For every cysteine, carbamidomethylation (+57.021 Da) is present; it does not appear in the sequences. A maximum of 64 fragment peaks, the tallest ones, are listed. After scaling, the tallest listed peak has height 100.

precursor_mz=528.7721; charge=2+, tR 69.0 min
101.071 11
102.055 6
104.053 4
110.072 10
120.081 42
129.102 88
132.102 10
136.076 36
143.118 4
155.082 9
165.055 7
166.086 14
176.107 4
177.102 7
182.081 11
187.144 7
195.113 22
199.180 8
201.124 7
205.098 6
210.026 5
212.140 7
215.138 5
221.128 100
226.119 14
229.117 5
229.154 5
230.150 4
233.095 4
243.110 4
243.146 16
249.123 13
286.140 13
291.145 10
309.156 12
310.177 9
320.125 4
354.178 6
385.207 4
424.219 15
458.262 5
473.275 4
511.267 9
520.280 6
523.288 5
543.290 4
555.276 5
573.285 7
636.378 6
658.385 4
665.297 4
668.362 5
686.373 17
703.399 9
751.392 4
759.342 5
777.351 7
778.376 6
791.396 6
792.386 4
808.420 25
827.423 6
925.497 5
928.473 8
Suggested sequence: TFGDLVNKY [99%]
Intensity explained: 40%; Backbone bonds with an ion: 7 of 8; From protein: TBC1 domain family member 24 (TBC1D24, Q9ULP9); Residues: 182-190; Species: Homo sapiens
Assigned peaks:
- 120.081: imm. F
- 136.076: imm. Y
- 182.081: y1
- 221.128: a2
- 249.123: b2
- 286.140: internal-GDL
- 310.177: y2
- 320.125: internal-FGD
- 385.207: internal-GDLV
- 424.219: y3
- 523.288: y4
- 636.378: y5
- 751.392: y6
- 791.396: y7-17
- 808.420: y7

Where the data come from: This sample is of Homo sapiens origin. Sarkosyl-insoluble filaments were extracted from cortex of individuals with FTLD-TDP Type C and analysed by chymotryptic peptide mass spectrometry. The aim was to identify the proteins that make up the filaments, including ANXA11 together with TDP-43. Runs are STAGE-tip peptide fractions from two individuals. Protease used: chymotrypsin. Fragmentation was carried out by HCD, with Q Exactive Plus as the instrument.